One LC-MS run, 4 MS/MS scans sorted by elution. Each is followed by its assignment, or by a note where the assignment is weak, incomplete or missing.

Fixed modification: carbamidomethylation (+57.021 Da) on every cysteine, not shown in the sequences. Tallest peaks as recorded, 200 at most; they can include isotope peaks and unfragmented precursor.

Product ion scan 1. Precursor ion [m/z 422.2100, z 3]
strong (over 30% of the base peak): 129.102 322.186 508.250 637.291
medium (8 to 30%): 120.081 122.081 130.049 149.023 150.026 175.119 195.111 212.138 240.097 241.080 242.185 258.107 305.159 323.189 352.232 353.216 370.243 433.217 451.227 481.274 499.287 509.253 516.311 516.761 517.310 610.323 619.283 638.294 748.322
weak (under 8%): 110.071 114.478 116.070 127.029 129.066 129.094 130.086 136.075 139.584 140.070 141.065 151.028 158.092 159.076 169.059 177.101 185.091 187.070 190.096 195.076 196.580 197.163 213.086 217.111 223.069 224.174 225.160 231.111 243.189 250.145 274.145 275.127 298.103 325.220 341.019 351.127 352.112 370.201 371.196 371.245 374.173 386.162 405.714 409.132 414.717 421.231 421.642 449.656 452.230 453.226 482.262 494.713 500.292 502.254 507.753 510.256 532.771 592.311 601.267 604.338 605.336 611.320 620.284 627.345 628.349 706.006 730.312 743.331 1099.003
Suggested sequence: KLQEQEGEFR picked at isotope +1 [moderate, 70%]; alternatively KLQEQ[+0.9840]EGEFR [very low, 20%]
The 1 Da shift has two readings: isotope or deamidation.
Fragment assignments for the leading candidate: y2 at 322.186; y4 at 508.250; y5 at 637.291; y4 13C at 509.253; y1 at 175.119; b2 at 242.185; imm. F at 120.081; y2 13C at 323.189; y3 at 451.227; b4 at 499.287; int(QE-H2O) at 240.097; y5 13C at 638.294; b3 at 370.243; int(QE) at 258.107; y5-H2O at 619.283; b5-NH3 at 610.323; b4-H2O at 481.274; b3-NH3 at 353.216; b3-H2O at 352.232; y2-NH3 at 305.159; y3-H2O at 433.217; y6-NH3 at 748.322; y6-H2O(2+) at 374.173; b4 13C at 500.292; int(EG) at 187.070; b5 at 627.345; int(EG-CO) at 159.076; b2-H2O at 224.174; b3 13C at 371.245; y3 13C at 452.230; y1-NH3 at 158.092; b5 13C at 628.349; int(QEQ) at 386.162; y5-H2O 13C at 620.284; y4 13C2 at 510.256; b4-NH3 at 482.262; b2-NH3 at 225.160; y3-H2O(2+) at 217.111; b2 13C at 243.189; b4(2+) at 250.145; int(EG-H2O) at 169.059

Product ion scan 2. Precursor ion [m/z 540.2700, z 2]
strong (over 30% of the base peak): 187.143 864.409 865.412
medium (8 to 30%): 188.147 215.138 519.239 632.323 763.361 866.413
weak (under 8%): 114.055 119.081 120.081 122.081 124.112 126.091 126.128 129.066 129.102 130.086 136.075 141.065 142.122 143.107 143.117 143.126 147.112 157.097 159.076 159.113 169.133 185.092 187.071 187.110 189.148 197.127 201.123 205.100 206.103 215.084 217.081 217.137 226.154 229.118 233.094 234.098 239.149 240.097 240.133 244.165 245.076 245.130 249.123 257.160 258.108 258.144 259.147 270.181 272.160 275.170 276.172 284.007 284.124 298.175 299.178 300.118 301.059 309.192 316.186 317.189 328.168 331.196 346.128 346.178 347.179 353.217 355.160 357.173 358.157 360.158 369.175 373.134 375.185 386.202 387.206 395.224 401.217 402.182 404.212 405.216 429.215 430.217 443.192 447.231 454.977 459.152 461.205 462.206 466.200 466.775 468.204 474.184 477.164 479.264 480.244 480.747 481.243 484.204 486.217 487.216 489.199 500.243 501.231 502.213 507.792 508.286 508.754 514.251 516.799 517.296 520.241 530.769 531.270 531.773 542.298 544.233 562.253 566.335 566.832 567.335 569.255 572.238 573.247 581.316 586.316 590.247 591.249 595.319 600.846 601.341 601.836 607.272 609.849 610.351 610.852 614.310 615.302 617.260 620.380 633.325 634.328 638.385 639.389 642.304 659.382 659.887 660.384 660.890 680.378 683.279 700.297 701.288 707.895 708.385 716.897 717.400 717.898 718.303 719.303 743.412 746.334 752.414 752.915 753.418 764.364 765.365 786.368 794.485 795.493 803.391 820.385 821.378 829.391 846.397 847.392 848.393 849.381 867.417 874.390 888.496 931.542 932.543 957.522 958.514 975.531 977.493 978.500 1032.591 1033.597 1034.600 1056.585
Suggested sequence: TITMLDEQK picked at isotope +1 [high, 90%]
Fragment assignments: a2 at 187.143; y7 at 864.409; y7 13C at 865.412; b2 at 215.138; y5 at 632.323; y6 at 763.361; y7 13C2 at 866.413; a2 13C at 188.147; y4 at 519.239; y3-H2O at 386.202; y2 at 275.170; y5 13C at 633.325; y2-NH3 at 258.144; int(TM) at 233.094; y6 13C at 764.364; int(TM-CO) at 205.100; y3 at 404.212; b3 at 316.186; y1-H2O at 129.102; y2-H2O at 257.160; b3-H2O at 298.175; y1 at 147.112; y4 13C at 520.241; int(TMLD) at 461.205; int(DE) at 245.076; y7-H2O at 846.397; int(DEQ) at 373.134; int(LDE) at 358.157; int(ITM) at 346.178; y1-NH3 at 130.086; y6 13C2 at 765.365; y7 13C3 at 867.417; y4-NH3 at 502.213; parent-H2O(2+) at 530.769; parent-H2O(2+) 13C at 531.270; int(EQ) at 258.108; int(LD) at 229.118; int(LDEQ) at 486.217; b4-H2O at 429.215; y3-H2O 13C at 387.206; y8 at 977.493; int(EQ-H2O) at 240.097; y5 13C2 at 634.328; int(MLD) at 360.158; y3 13C at 405.216; y2 13C at 276.172; int(LD-CO) at 201.123; b3 13C at 317.189; y8-H2O(2+) 13C at 480.747; y5-H2O at 614.310; y2-NH3 13C at 259.147; int(TMLD) 13C at 462.206; parent-H2O(2+) 13C2 at 531.773; b7-H2O at 786.368; int(MLDE) at 489.199; int(DE-CO) at 217.081; int(TM) 13C at 234.098; a2 13C2 at 189.148; int(TM-CO) 13C at 206.103; y5-NH3 at 615.302; y4-H2O at 501.231; int(ML-CO) at 217.137; int(TM-H2O) at 215.084; b4-H2O 13C at 430.217; int(LDEQ) 13C at 487.216; y8-H2O(2+) at 480.244; int(ITM-H2O) at 328.168; b3-H2O 13C at 299.178; y8 13C at 978.500; int(ITM) 13C at 347.179; y6-NH3 at 746.334; b2-H2O at 197.127; b5-H2O at 542.298; int(ML) at 245.130

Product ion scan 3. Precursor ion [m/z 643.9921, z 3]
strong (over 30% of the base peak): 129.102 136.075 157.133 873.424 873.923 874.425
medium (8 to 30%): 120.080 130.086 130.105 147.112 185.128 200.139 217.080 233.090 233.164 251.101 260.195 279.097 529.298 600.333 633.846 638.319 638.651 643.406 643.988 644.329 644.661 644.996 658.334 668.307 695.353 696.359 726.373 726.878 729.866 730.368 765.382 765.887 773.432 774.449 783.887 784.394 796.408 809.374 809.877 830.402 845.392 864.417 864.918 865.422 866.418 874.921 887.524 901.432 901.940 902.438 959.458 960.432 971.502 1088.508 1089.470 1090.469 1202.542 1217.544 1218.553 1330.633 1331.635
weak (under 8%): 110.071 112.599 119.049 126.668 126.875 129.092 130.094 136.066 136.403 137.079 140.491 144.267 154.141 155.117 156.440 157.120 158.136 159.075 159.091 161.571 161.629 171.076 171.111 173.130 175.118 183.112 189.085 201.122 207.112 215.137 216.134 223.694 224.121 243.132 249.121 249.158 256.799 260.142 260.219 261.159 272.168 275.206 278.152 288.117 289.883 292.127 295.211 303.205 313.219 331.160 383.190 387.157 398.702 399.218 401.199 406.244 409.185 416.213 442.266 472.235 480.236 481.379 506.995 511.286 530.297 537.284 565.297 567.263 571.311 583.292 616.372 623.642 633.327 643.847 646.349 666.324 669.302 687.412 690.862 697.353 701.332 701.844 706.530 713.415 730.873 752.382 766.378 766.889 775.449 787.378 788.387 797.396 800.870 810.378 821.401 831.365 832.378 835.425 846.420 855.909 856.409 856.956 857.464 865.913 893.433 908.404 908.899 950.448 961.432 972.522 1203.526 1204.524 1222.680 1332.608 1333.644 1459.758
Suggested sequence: unidentified

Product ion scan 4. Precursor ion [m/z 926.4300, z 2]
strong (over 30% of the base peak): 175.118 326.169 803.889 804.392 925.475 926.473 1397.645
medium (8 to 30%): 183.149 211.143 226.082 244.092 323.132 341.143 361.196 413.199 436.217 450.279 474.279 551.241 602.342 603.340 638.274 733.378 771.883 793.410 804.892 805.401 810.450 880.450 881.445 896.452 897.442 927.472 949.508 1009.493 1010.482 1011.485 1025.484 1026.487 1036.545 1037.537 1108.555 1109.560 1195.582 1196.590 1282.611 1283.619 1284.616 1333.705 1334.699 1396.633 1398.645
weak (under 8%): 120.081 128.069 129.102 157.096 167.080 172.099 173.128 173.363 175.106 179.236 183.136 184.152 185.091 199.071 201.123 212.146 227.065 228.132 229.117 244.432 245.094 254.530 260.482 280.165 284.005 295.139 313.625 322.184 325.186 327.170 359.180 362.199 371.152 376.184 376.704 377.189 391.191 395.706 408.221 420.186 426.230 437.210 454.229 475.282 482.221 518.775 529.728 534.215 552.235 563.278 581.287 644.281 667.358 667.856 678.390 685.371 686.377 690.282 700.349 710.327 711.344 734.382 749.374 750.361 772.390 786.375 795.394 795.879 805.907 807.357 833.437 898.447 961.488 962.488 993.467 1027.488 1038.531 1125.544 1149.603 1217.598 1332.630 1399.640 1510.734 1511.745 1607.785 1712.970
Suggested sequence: ENPLDSSVEFMQIWR picked at isotope +1 [high, 90%]
Fragment assignments: int(PLD) at 326.169; y11 at 1397.645; y1 at 175.118; y2 at 361.196; y7 at 1009.493; y6 at 880.450; b2 at 244.092; int(PL-CO) at 183.149; y11 13C at 1398.645; y10 at 1282.611; y5 at 733.378; y8 at 1108.555; y4 at 602.342; y8 13C at 1109.560; y10 13C at 1283.619; y9 at 1195.582; b2-H2O at 226.082; b3-H2O at 323.132; int(PLDS) at 413.199; y9 13C at 1196.590; int(PL) at 211.143; y10 13C2 at 1284.616; b3 at 341.143; b5-H2O at 551.241; y3 at 474.279; b6-H2O at 638.274; b4-H2O at 436.217; y11 13C2 at 1399.640; y2 13C at 362.199; b4 at 454.229; y13-H2O(2+) at 795.394; int(PLD) 13C at 327.170; y12 at 1510.734; a4 at 426.230; y13 at 1607.785; int(VEF) at 376.184; y12 13C at 1511.745; y5 13C at 734.382; b5-NH3 at 552.235; int(LD) at 229.117; y3 13C at 475.282; int(LD-CO) at 201.123; y13-NH3(2+) at 795.879; int(PL-CO) 13C at 184.152; b2 13C at 245.094; b2-NH3 at 227.065; int(VEF) 13C at 377.189; int(NPL) at 325.186; int(PL) 13C at 212.146; imm. F at 120.081

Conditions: Species of origin: Homo sapiens. Proteins were cut into peptides with trypsin. The fragmentation method was HCD.